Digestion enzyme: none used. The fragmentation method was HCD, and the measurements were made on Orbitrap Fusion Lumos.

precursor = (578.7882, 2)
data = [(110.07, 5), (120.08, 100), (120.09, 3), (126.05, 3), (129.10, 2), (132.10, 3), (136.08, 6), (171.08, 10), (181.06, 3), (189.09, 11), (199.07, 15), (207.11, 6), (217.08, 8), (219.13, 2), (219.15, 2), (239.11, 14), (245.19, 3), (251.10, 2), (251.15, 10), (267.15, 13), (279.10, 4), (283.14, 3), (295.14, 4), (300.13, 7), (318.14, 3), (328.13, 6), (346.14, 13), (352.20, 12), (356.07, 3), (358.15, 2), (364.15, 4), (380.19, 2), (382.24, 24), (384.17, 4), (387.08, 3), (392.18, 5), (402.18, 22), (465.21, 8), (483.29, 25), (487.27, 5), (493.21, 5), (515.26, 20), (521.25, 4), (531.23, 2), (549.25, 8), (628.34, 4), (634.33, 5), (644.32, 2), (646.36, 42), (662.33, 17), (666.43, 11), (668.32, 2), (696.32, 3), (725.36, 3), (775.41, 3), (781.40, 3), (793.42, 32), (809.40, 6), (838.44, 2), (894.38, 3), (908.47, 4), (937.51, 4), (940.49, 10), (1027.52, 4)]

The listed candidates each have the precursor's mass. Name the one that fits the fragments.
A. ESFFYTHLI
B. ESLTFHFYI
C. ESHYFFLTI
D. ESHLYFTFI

Option A: ESFFYTHLI.

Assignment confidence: 99%
Annotated peaks:
m/z 120.08: imm F
m/z 646.36: y_5+
m/z 793.42: y_6+
m/z 483.29: y_4+
m/z 382.24: y_3+
m/z 402.18: internal-YTH
m/z 515.26: internal-YTHL
m/z 199.07: b_2-H2O+
m/z 239.11: internal-TH
m/z 346.14: b_3-H2O+
m/z 267.15: internal-FF-CO
m/z 352.20: internal-THL
m/z 189.09: a_2+
m/z 940.49: y_7+
m/z 251.15: internal-HL
m/z 217.08: b_2+
m/z 549.25: internal-FYTH
m/z 136.08: imm Y
m/z 493.21: b_4-H2O+
m/z 110.07: imm H
m/z 384.17: internal-YTH-H2O
m/z 628.34: y_5-H2O+
m/z 364.15: b_3+
m/z 295.14: internal-FF
m/z 1027.52: y_8+
m/z 132.10: y_1+
m/z 894.38: b_7-H2O+
m/z 775.41: y_6-H2O+
m/z 245.19: y_2+